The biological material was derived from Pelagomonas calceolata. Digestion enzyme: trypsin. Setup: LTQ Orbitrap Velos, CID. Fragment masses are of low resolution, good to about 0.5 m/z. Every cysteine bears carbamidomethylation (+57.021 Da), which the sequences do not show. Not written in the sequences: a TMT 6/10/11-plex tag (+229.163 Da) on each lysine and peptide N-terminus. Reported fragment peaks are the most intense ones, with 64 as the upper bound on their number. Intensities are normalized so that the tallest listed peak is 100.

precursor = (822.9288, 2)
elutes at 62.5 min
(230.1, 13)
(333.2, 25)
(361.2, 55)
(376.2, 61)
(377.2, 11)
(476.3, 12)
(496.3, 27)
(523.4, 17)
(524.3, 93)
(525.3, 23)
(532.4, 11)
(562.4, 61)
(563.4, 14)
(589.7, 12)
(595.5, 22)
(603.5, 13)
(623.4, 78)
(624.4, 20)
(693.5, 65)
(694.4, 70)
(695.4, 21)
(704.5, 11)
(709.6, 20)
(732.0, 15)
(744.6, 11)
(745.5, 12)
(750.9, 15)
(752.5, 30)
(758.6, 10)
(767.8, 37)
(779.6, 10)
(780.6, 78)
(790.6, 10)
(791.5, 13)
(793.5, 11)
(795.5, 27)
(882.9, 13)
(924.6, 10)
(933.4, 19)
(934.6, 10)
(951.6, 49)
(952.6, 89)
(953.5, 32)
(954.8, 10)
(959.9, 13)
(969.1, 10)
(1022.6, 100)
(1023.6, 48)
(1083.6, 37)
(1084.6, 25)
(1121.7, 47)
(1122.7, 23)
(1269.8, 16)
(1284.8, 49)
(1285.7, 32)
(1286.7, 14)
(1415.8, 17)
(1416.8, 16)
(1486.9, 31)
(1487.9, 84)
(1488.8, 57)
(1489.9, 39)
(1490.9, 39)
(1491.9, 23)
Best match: MYVAEEMWK
Confidence in the match: 99%
PTMs: only the fixed ones
Formula: C70[13C]8H119N13[15N]2O19S2
Calculated monoisotopic mass: 1643.8457 Da
Intensity explained: 61%
Cleavages seen: 7 of 8
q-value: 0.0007
Order not fixed by the main ion series: none
Fragment matches: 333.2 a1, 361.2 b1, 376.2 y1, 377.2 y1 M+1, 476.3 y5 2+, 496.3 a2, 524.3 b2, 525.3 b2 M+1, 562.4 y2, 563.4 y2 M+1, 595.5 a3, 623.4 b3, 624.4 b3 M+1, 693.5 y3, 694.4 b4, 695.4 b4 M+1, 951.6 y5, 952.6 b6, 953.5 b6 M+1, 1022.6 y6, 1023.6 y6 M+1, 1083.6 b7, 1084.6 b7 M+1, 1121.7 y7, 1122.7 y7 M+1, 1269.8 b8, 1284.8 y8, 1285.7 y8 M+1